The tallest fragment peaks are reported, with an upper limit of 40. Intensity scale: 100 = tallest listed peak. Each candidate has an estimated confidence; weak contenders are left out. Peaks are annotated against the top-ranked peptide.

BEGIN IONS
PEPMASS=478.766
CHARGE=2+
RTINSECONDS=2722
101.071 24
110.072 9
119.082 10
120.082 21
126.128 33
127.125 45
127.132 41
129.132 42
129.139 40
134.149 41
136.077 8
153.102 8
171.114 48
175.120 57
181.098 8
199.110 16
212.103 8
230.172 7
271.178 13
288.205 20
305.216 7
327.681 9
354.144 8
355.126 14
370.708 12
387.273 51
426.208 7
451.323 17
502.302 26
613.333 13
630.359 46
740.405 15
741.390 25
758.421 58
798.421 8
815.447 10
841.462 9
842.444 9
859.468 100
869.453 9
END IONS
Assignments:
| m/z | ion |
|---|---|
| 101.071 | Q immonium |
| 171.114 | a2+ |
| 175.120 | y1+ |
| 181.098 | b2-H2O+ |
| 199.110 | b2+ |
| 271.178 | y2-NH3+ |
| 288.205 | y2+ |
| 370.708 | y6-H2O++ |
| 387.273 | y3+ |
| 502.302 | y4+ |
| 613.333 | y5-NH3+ |
| 630.359 | y5+ |
| 740.405 | y6-H2O+ |
| 741.390 | y6-NH3+ |
| 758.421 | y6+ |
| 841.462 | y7-H2O+ |
| 842.444 | y7-NH3+ |
| 859.468 | y7+ |
Suggested sequence: PTQQDVLR, very strong
Modified residues: none
Molecular formula: C40H69N13O14
Intensity explained: 58%
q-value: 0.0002
Precursor neutral mass: 955.517 Da
Termini: one end was not made by the enzyme
Residues whose order the peaks leave open: none

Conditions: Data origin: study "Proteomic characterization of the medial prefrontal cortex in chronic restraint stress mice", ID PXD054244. In terms of species, the sample is from Mus musculus. Sample conditions: material: medial prefrontal cortex. The proteins underwent trypsin digestion. Instrument of acquisition: Orbitrap Fusion Lumos.